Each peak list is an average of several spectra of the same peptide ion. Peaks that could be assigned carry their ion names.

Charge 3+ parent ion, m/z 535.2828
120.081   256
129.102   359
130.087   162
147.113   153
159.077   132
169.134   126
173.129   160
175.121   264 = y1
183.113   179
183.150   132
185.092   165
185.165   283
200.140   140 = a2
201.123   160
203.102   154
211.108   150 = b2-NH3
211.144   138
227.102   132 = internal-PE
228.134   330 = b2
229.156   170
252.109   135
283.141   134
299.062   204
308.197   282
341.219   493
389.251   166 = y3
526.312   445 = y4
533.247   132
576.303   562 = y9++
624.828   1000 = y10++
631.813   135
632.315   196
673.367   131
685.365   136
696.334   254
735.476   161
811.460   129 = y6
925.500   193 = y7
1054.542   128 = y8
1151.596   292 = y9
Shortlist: {"LNQPPENWVHLTR": "confident, 99%"}
Modified residues: none; Chemical formula: C72H110N22O20

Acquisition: The biological material was derived from Escherichia coli. Which fragmentation method? HCD.